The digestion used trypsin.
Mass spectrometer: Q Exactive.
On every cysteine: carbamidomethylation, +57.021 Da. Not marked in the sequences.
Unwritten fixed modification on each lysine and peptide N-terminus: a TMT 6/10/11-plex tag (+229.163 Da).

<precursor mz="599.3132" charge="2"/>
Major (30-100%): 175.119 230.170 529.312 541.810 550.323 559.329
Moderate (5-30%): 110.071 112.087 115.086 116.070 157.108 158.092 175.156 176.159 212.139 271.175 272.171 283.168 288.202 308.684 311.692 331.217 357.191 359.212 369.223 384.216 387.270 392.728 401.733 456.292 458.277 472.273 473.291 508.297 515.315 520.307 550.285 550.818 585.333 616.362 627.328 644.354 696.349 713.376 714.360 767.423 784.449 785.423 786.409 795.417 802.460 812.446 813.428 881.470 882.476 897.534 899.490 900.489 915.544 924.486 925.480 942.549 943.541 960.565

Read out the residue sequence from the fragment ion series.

Charge 2+ and m/z 599.3132 put the neutral mass of the precursor at 1196.612 Da.

y ladder as read from the C-terminus, with water plus a proton (19.018) as the base:
y1 175.119: +156.101 = R
y2 288.202: +113.083 = L/I
y3 387.270: +99.068 = V
Gap between the last y ion and the whole peptide (MH+): 810.35 = residues left unassigned

b series, read from the N-terminus, beginning at a proton (1.007):
b1 359.212: +358.205 = E with the terminal +229.16
b2 515.315: +156.103 = R
b3 644.354: +129.039 = E

b 644.354 plus y 387.270 differs from the neutral mass plus two protons by 167.00 = S(+79.97)

For the matched peptide, ERES[Phospho]VLR, the calculated mass is 1196.612 Da. The steps do not tell L from I, so the letters chosen there are not shown by the ladders.

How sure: 0.99
Identified fragments: {"y1": 175.119, "prec-H3PO4++": 550.323, "whole tag": 230.170, "R-NH3 immonium": 112.087, "y4-H3PO4": 456.292, "y1-NH3": 158.092, "b1": 359.212, "y5-H3PO4": 585.333, "b4-H3PO4++": 357.191, "b3-NH3": 627.328, "b4-H3PO4": 713.376, "b2": 515.315, "b5-H3PO4": 812.446, "a3": 616.362, "a1": 331.217, "y3": 387.270, "y1-H2O": 157.108, "y2-NH3": 271.175, "y2": 288.202, "b3": 644.354}